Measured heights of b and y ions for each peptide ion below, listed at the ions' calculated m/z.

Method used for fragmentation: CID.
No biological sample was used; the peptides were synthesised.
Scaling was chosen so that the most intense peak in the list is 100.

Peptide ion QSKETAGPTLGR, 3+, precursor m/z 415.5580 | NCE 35
173.116 ... 4 (y3^2+)
175.119 ... 4 (y1)
216.098 ... 3 (b2)
223.640 ... 2 (y4^2+)
232.140 ... 27 (y2)
237.121 ... 1 (b4^2+)
272.166 ... 100 (y5^2+)
300.677 ... 54 (y6^2+)
323.164 ... 8 (b6^2+)
336.195 ... 6 (y7^2+)
345.224 ... 41 (y3)
351.674 ... 19 (b7^2+)
386.719 ... 19 (y8^2+)
446.272 ... 32 (y4)
450.725 ... 8 (b9^2+)
451.241 ... 8 (y9^2+)
473.235 ... 3 (b4)
507.267 ... 25 (b10^2+)
515.288 ... 23 (y10^2+)
535.777 ... 4 (b11^2+)
543.325 ... 69 (y5)
558.804 ... 36 (y11^2+)
574.283 ... 7 (b5)
600.346 ... 28 (y6)
645.320 ... 19 (b6)
671.383 ... 2 (y7)
702.342 ... 14 (b7)
772.431 ... 1 (y8)
799.394 ... 1 (b8)
901.474 ... 1 (y9)

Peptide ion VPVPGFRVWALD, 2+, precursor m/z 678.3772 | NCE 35
197.128 ... 4 (b2)
247.129 ... 3 (y2)
296.197 ... 12 (b3)
318.166 ... 1 (y3)
377.224 ... 1 (b7^2+)
380.211 ... 1 (y6^2+)
393.250 ... 1 (b4)
450.271 ... 3 (b5)
482.256 ... 1 (y8^2+)
504.245 ... 1 (y4)
519.798 ... 2 (b9^2+)
530.782 ... 44 (y9^2+)
555.316 ... 6 (b10^2+)
580.317 ... 16 (y10^2+)
597.340 ... 1 (b6)
603.314 ... 2 (y5)
611.858 ... 13 (b11^2+)
628.843 ... 7 (y11^2+)
753.441 ... 2 (b7)
759.415 ... 2 (y6)
852.509 ... 3 (b8)
906.483 ... 1 (y7)
963.505 ... 5 (y8)
1038.588 ... 4 (b9)
1060.557 ... 100 (y9)
1109.625 ... 7 (b10)
1159.626 ... 10 (y10)
1222.709 ... 1 (b11)
1256.679 ... 1 (y11)

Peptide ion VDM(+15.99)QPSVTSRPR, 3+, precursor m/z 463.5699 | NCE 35
175.119 ... 2 (y1)
214.640 ... 1 (y3^2+)
215.103 ... 9 (b2)
258.156 ... 2 (y4^2+)
272.172 ... 3 (y2)
308.680 ... 12 (y5^2+)
358.214 ... 7 (y6^2+)
362.138 ... 9 (b3)
401.730 ... 7 (y7^2+)
428.273 ... 4 (y3)
450.257 ... 100 (y8^2+)
490.197 ... 9 (b4)
514.286 ... 39 (y9^2+)
515.305 ... 4 (y4)
559.269 ... 4 (b10^2+)
587.803 ... 92 (y10^2+)
607.795 ... 2 (b11^2+)
616.353 ... 2 (y5)
645.317 ... 81 (y11^2+)
674.281 ... 1 (b6)
715.421 ... 1 (y6)
773.350 ... 2 (b7)
802.453 ... 1 (y7)
874.398 ... 1 (b8)
899.506 ... 1 (y8)
1027.564 ... 1 (y9)

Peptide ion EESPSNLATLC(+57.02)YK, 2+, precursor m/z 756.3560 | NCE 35
259.092 ... 2 (b2)
310.176 ... 10 (y2)
346.124 ... 6 (b3)
378.191 ... 1 (y6^2+)
443.177 ... 2 (b4)
470.207 ... 67 (y3)
491.755 ... 1 (y8^2+)
535.271 ... 3 (y9^2+)
583.797 ... 100 (y10^2+)
627.313 ... 84 (y11^2+)
644.252 ... 11 (b6)
684.339 ... 81 (y5)
755.376 ... 1 (y6)
828.373 ... 9 (b8)
868.460 ... 29 (y7)
929.421 ... 8 (b9)
982.503 ... 20 (y8)
1042.505 ... 15 (b10)
1069.535 ... 6 (y9)
1166.587 ... 52 (y10)
1202.536 ... 4 (b11)
1253.620 ... 26 (y11)
1365.599 ... 6 (b12)
1382.662 ... 1 (y12)

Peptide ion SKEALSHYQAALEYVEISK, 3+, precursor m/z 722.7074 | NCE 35
216.134 ... 3 (b2)
234.145 ... 2 (y2)
238.639 ... 1 (y4^2+)
265.153 ... 1 (b5^2+)
288.174 ... 1 (y5^2+)
345.177 ... 5 (b3)
347.229 ... 5 (y3)
369.705 ... 1 (y6^2+)
377.198 ... 1 (b7^2+)
416.214 ... 3 (b4)
434.227 ... 1 (y7^2+)
458.730 ... 7 (b8^2+)
476.271 ... 10 (y4)
490.769 ... 3 (y8^2+)
522.759 ... 16 (b9^2+)
526.287 ... 3 (y9^2+)
529.298 ... 12 (b5)
558.278 ... 20 (b10^2+)
575.340 ... 14 (y5)
593.796 ... 53 (b11^2+)
616.330 ... 9 (b6)
650.338 ... 63 (b12^2+)
707.367 ... 15 (y12^2+)
714.859 ... 41 (b13^2+)
738.403 ... 30 (y6)
753.389 ... 9 (b7)
796.391 ... 17 (b14^2+)
867.446 ... 46 (y7)
875.954 ... 19 (y15^2+)
910.447 ... 26 (b16^2+)
911.473 ... 42 (y16^2+)
916.452 ... 9 (b8)
975.994 ... 100 (y17^2+)
980.530 ... 30 (y8)
1010.505 ... 6 (b18^2+)
1040.042 ... 2 (y18^2+)
1044.511 ... 2 (b9)
1051.567 ... 20 (y9)
1115.548 ... 2 (b10)
1122.604 ... 16 (y10)
1186.585 ... 4 (b11)
1250.663 ... 3 (y11)
1299.669 ... 3 (b12)
1413.726 ... 2 (y12)
1428.712 ... 1 (b13)
1550.785 ... 1 (y13)

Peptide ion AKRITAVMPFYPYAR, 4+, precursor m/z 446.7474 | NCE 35
157.113 ... 1 (b4^3+)
175.119 ... 1 (y1)
200.139 ... 1 (b2)
214.475 ... 1 (b6^3+)
235.166 ... 1 (b4^2+)
246.156 ... 3 (y2)
247.497 ... 1 (b7^3+)
253.640 ... 65 (y4^2+)
291.178 ... 1 (b8^3+)
321.208 ... 1 (b6^2+)
323.529 ... 1 (b9^3+)
335.171 ... 17 (y5^2+)
356.240 ... 1 (b3)
370.742 ... 1 (b7^2+)
372.551 ... 4 (b10^3+)
409.219 ... 10 (y3)
436.263 ... 5 (b8^2+)
457.232 ... 1 (y7^2+)
469.325 ... 1 (b4)
484.789 ... 10 (b9^2+)
506.272 ... 100 (y4)
513.611 ... 1 (b13^3+)
522.752 ... 1 (y8^2+)
528.950 ... 1 (y13^3+)
537.290 ... 1 (b14^3+)
570.372 ... 1 (b5)
571.648 ... 1 (y14^3+)
572.286 ... 1 (y9^2+)
607.805 ... 1 (y10^2+)
639.855 ... 99 (b11^2+)
658.329 ... 1 (y11^2+)
669.336 ... 7 (y5)
688.381 ... 1 (b12^2+)
714.871 ... 1 (y12^2+)
740.478 ... 1 (b7)
792.921 ... 1 (y13^2+)
805.432 ... 1 (b14^2+)
816.404 ... 1 (y6)
871.518 ... 1 (b8)
913.457 ... 1 (y7)
1115.639 ... 1 (b10)

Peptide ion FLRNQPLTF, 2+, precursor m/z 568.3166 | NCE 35
166.086 ... 3 (y1)
261.160 ... 1 (b2)
266.156 ... 1 (b4^2+)
267.134 ... 32 (y2)
330.185 ... 1 (b5^2+)
378.711 ... 1 (b6^2+)
380.218 ... 2 (y3)
417.261 ... 3 (b3)
435.253 ... 14 (b7^2+)
438.240 ... 1 (y7^2+)
477.271 ... 83 (y4)
485.777 ... 100 (b8^2+)
494.782 ... 3 (y8^2+)
531.304 ... 3 (b4)
605.329 ... 1 (y5)
659.362 ... 55 (b5)
719.372 ... 1 (y6)
756.415 ... 2 (b6)
869.499 ... 55 (b7)
875.473 ... 6 (y7)
970.547 ... 9 (b8)
988.557 ... 1 (y8)

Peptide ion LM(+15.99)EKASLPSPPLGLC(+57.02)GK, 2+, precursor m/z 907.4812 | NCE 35
261.127 ... 1 (b2)
364.165 ... 3 (y3)
390.169 ... 2 (b3)
421.234 ... 1 (y8^2+)
477.249 ... 2 (y4)
487.255 ... 1 (b9^2+)
513.276 ... 1 (y10^2+)
518.264 ... 3 (b4)
534.270 ... 4 (y5)
584.308 ... 1 (b11^2+)
589.301 ... 5 (b5)
613.334 ... 2 (y12^2+)
647.354 ... 2 (y6)
669.360 ... 1 (b13^2+)
676.333 ... 5 (b6)
712.900 ... 9 (y14^2+)
744.407 ... 5 (y7)
777.421 ... 8 (y15^2+)
789.417 ... 38 (b7)
805.918 ... 2 (b15^2+)
834.428 ... 3 (b16^2+)
841.460 ... 37 (y8)
850.939 ... 6 (y16^2+)
886.470 ... 9 (b8)
928.492 ... 4 (y9)
973.502 ... 9 (b9)
1025.545 ... 100 (y10)
1070.555 ... 1 (b10)
1138.629 ... 12 (y11)
1167.608 ... 1 (b11)
1225.661 ... 16 (y12)
1280.692 ... 3 (b12)
1296.698 ... 14 (y13)
1337.713 ... 1 (b13)
1424.793 ... 1 (y14)
1450.797 ... 4 (b14)
1553.836 ... 1 (y15)
1610.828 ... 1 (b15)
1667.849 ... 1 (b16)

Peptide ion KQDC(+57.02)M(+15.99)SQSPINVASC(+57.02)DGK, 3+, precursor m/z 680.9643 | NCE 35
204.134 ... 2 (y2)
240.100 ... 2 (y4^2+)
257.161 ... 3 (b2)
319.134 ... 4 (y6^2+)
319.161 ... 4 (y3)
340.131 ... 2 (b5^2+)
372.188 ... 3 (b3)
383.647 ... 3 (b6^2+)
425.690 ... 3 (y8^2+)
447.676 ... 6 (b7^2+)
479.192 ... 8 (y4)
482.232 ... 9 (y9^2+)
491.192 ... 10 (b8^2+)
530.758 ... 100 (y10^2+)
532.218 ... 5 (b4)
539.718 ... 4 (b9^2+)
566.224 ... 50 (y5)
574.274 ... 20 (y11^2+)
596.260 ... 25 (b10^2+)
637.261 ... 91 (y6)
638.304 ... 23 (y12^2+)
653.282 ... 33 (b11^2+)
681.820 ... 1 (y13^2+)
702.816 ... 80 (b12^2+)
736.329 ... 17 (y7)
738.334 ... 19 (b13^2+)
755.337 ... 5 (y14^2+)
766.286 ... 6 (b6)
781.851 ... 7 (b14^2+)
835.353 ... 7 (y15^2+)
850.372 ... 36 (y8)
861.866 ... 12 (b15^2+)
892.866 ... 5 (y16^2+)
894.344 ... 13 (b7)
919.379 ... 6 (b16^2+)
947.890 ... 8 (b17^2+)
956.895 ... 4 (y17^2+)
963.456 ... 10 (y9)
981.376 ... 28 (b8)
1060.509 ... 19 (y10)
1078.429 ... 1 (b9)
1147.541 ... 6 (y11)
1191.513 ... 4 (b10)
1305.556 ... 1 (b11)
1362.632 ... 1 (y13)

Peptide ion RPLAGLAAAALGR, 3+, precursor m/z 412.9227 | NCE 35
173.116 ... 1 (y3^2+)
175.119 ... 5 (y1)
184.126 ... 1 (b3^2+)
208.634 ... 1 (y4^2+)
232.140 ... 56 (y2)
244.153 ... 6 (y5^2+)
248.156 ... 1 (b5^2+)
254.161 ... 1 (b2)
279.672 ... 17 (y6^2+)
304.698 ... 8 (b6^2+)
315.190 ... 12 (y7^2+)
340.216 ... 42 (b7^2+)
345.224 ... 44 (y3)
367.245 ... 2 (b3)
371.732 ... 1 (y8^2+)
375.735 ... 77 (b8^2+)
400.243 ... 1 (y9^2+)
411.253 ... 1 (b9^2+)
416.262 ... 1 (y4)
435.761 ... 1 (y10^2+)
438.282 ... 1 (b4)
446.772 ... 100 (b10^2+)
487.299 ... 49 (y5)
492.303 ... 1 (y11^2+)
495.304 ... 2 (b5)
503.314 ... 79 (b11^2+)
531.825 ... 10 (b12^2+)
558.336 ... 21 (y6)
608.388 ... 11 (b6)
629.373 ... 4 (y7)
679.425 ... 16 (b7)
742.457 ... 1 (y8)
750.462 ... 10 (b8)
799.478 ... 1 (y9)
821.499 ... 2 (b9)
892.536 ... 3 (b10)

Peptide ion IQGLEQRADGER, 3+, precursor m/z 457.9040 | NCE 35
175.119 ... 1 (y1)
181.095 ... 1 (y3^2+)
238.609 ... 1 (y4^2+)
242.150 ... 9 (b2)
274.127 ... 1 (y5^2+)
299.171 ... 1 (b3)
352.178 ... 1 (y6^2+)
361.183 ... 1 (y3)
412.255 ... 1 (b4)
413.233 ... 1 (b7^2+)
416.207 ... 6 (y7^2+)
448.751 ... 1 (b8^2+)
476.210 ... 1 (y4)
480.728 ... 4 (y8^2+)
506.265 ... 1 (b9^2+)
537.270 ... 3 (y9^2+)
541.298 ... 1 (b5)
547.247 ... 1 (y5)
565.781 ... 100 (y10^2+)
599.297 ... 1 (b11^2+)
629.810 ... 10 (y11^2+)
669.357 ... 1 (b6)
703.348 ... 1 (y6)
825.458 ... 1 (b7)
831.407 ... 1 (y7)
1068.543 ... 1 (b10)

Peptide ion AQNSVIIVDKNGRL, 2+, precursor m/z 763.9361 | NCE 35
288.203 ... 2 (y2)
314.146 ... 4 (b3)
345.224 ... 5 (y3)
401.178 ... 5 (b4)
401.233 ... 5 (y7^2+)
459.267 ... 15 (y4)
500.246 ... 33 (b5)
514.317 ... 4 (y9^2+)
587.362 ... 53 (y5)
607.367 ... 13 (y11^2+)
613.330 ... 12 (b6)
620.338 ... 2 (b12^2+)
664.388 ... 42 (y12^2+)
698.389 ... 33 (b13^2+)
702.389 ... 47 (y6)
726.414 ... 7 (b7)
728.418 ... 34 (y13^2+)
801.458 ... 55 (y7)
825.483 ... 4 (b8)
914.542 ... 86 (y8)
940.510 ... 8 (b9)
1027.626 ... 100 (y9)
1068.605 ... 3 (b10)
1126.694 ... 18 (y10)
1182.648 ... 4 (b11)
1213.726 ... 9 (y11)
1239.669 ... 1 (b12)
1327.769 ... 15 (y12)